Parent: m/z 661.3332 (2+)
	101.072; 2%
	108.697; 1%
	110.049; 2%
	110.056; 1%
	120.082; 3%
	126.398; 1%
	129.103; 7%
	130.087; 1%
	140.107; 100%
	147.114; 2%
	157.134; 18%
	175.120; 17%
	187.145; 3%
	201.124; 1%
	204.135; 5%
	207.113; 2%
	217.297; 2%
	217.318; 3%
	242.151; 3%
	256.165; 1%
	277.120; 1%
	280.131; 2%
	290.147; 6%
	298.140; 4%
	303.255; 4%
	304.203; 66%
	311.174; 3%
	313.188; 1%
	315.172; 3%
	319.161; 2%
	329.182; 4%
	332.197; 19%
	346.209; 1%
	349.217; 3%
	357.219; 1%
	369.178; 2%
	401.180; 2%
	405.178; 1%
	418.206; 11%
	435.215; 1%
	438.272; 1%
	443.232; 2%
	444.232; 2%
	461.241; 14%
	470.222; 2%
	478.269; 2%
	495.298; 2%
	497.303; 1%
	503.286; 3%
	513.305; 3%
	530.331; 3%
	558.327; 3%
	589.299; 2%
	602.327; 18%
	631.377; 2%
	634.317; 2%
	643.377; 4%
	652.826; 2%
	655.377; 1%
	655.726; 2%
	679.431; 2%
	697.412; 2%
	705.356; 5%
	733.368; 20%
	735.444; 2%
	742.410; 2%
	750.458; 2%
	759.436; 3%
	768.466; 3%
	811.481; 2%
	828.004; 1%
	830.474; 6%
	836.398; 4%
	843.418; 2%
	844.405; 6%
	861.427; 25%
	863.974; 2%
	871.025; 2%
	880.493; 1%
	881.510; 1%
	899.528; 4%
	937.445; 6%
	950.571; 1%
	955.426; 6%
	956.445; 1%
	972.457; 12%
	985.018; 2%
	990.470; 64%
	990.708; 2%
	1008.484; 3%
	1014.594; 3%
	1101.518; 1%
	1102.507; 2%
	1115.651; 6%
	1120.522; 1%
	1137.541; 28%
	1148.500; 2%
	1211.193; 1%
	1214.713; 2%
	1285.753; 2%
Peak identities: 101.072 is immonium Q | 120.082 is immonium F | 157.134 is a1 | 175.120 is y1 | 277.120 is internal FE | 290.147 is y2 | 304.203 is a2 | 313.188 is internal K[Propionyl]Q | 315.172 is b2-NH3 | 332.197 is b2 | 401.180 is y3-NH3 | 405.178 is internal FEQ | 418.206 is y3 | 443.232 is b3-H2O | 444.232 is internal QMK[Propionyl] | 461.241 is b3 | 589.299 is b4 | 602.327 is y4 | 652.826 is prec-NH3^2+ | 733.368 is y5 | 843.418 is y6-H2O | 844.405 is y6-NH3 | 861.427 is y6 | 972.457 is y7-H2O | 990.470 is y7 | 1120.522 is y8-NH3 | 1137.541 is y8
Ranking: {"K[Propionyl]FEQMK[Propionyl]QDR": "90%"}
Modifications: propionylation on K1 and propionylation on K6; Elemental formula: C57H92N16O18S; Error: +1.7 ppm; Bonds covered: 8 of 8; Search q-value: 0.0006; Source protein: Polyadenylate-binding protein 1 (PABPC1, P11940); Protein's organism: Homo sapiens; Observed mass: 1320.652 Da; Residues whose order the peaks leave open: none

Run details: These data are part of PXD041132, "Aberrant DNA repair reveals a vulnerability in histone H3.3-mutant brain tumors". Sample organism: Homo sapiens. Recorded for this sample: strain: U2OS; material: cells (histone gel bands from total extract). Digestion enzyme: trypsin. Instrument: Q Exactive HF; fragmentation: HCD.